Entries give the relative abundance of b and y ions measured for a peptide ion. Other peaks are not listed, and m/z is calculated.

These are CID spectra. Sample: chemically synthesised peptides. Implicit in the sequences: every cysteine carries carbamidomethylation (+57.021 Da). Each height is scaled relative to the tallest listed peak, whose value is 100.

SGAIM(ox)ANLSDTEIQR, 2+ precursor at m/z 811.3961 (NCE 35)
1. (303.178 13) [y2]
2. (329.182 5) [b4]
3. (416.262 17) [y3]
4. (476.217 11) [b5]
5. (538.273 1) [y9^2]
6. (545.304 17) [y4]
7. (547.254 9) [b6]
8. (646.352 29) [y5]
9. (647.309 20) [y11^2]
10. (661.297 11) [b7]
11. (703.851 19) [y12^2]
12. (739.369 10) [y13^2]
13. (761.379 36) [y6]
14. (767.880 6) [y14^2]
15. (774.381 24) [b8]
16. (848.411 100) [y7]
17. (861.413 9) [b9]
18. (961.495 35) [y8]
19. (976.440 13) [b10]
20. (1075.538 52) [y9]
21. (1077.488 8) [b11]
22. (1146.575 52) [y10]
23. (1206.531 9) [b12]
24. (1293.610 42) [y11]
25. (1319.615 10) [b13]
26. (1406.694 1) [y12]
27. (1447.673 9) [b14]

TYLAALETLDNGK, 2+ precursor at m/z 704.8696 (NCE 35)
1. (204.134 2) [y2]
2. (265.118 35) [b2]
3. (318.177 24) [y3]
4. (324.172 2) [y6^2]
5. (378.202 32) [b3]
6. (433.204 88) [y4]
7. (445.235 2) [y8^2]
8. (449.239 25) [b4]
9. (480.753 1) [y9^2]
10. (516.272 2) [y10^2]
11. (520.277 40) [b5]
12. (546.288 37) [y5]
13. (572.814 27) [y11^2]
14. (633.361 63) [b6]
15. (647.336 76) [y6]
16. (654.346 3) [y12^2]
17. (762.403 55) [b7]
18. (776.378 100) [y7]
19. (863.451 36) [b8]
20. (889.463 86) [y8]
21. (960.500 73) [y9]
22. (976.535 47) [b9]
23. (1031.537 65) [y10]
24. (1091.562 24) [b10]
25. (1144.621 52) [y11]
26. (1205.605 12) [b11]
27. (1262.626 9) [b12]

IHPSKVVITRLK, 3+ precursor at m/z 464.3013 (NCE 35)
1. (147.113 1) [y1]
2. (218.121 1) [b4^2]
3. (251.150 18) [b2]
4. (259.176 1) [y4^2]
5. (260.197 1) [y2]
6. (282.169 1) [b5^2]
7. (315.719 1) [y5^2]
8. (331.703 1) [b6^2]
9. (348.203 1) [b3]
10. (365.253 1) [y6^2]
11. (381.237 1) [b7^2]
12. (414.787 1) [y7^2]
13. (435.235 1) [b4]
14. (437.779 1) [b8^2]
15. (478.834 1) [y8^2]
16. (488.303 1) [b9^2]
17. (517.346 2) [y4]
18. (522.350 1) [y9^2]
19. (563.330 1) [b5]
20. (566.353 1) [b10^2]
21. (570.877 100) [y10^2]
22. (622.896 1) [b11^2]
23. (630.430 3) [y5]
24. (639.406 1) [y11^2]
25. (662.398 1) [b6]
26. (729.498 2) [y6]
27. (761.467 1) [b7]
28. (828.567 1) [y7]
29. (874.551 1) [b8]
30. (956.661 1) [y8]
31. (1043.693 1) [y9]
32. (1140.746 1) [y10]

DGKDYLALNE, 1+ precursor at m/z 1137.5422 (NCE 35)
1. (375.187 1) [y3]
2. (416.178 6) [b4]
3. (446.225 1) [y4]
4. (559.309 3) [y5]
5. (579.241 9) [b5]
6. (692.325 43) [b6]
7. (722.372 5) [y6]
8. (763.362 45) [b7]
9. (837.399 1) [y7]
10. (876.446 100) [b8]
11. (965.494 8) [y8]
12. (990.489 39) [b9]
13. (1022.515 29) [y9]

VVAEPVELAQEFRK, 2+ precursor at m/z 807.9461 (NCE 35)
1. (270.181 7) [b3]
2. (303.214 2) [y2]
3. (399.224 10) [b4]
4. (446.256 1) [y7^2]
5. (450.282 9) [y3]
6. (496.277 3) [b5]
7. (560.311 3) [y9^2]
8. (579.325 13) [y4]
9. (595.345 5) [b6]
10. (608.838 82) [y10^2]
11. (673.359 26) [y11^2]
12. (707.383 12) [y5]
13. (708.878 87) [y12^2]
14. (724.388 7) [b7]
15. (734.893 5) [b13^2]
16. (758.412 15) [y13^2]
17. (778.421 28) [y6]
18. (837.472 5) [b8]
19. (891.505 23) [y7]
20. (908.509 4) [b9]
21. (1020.547 25) [y8]
22. (1036.567 4) [b10]
23. (1119.616 8) [y9]
24. (1165.610 3) [b11]
25. (1216.668 100) [y10]
26. (1312.678 2) [b12]
27. (1345.711 7) [y11]
28. (1416.748 12) [y12]
29. (1468.779 3) [b13]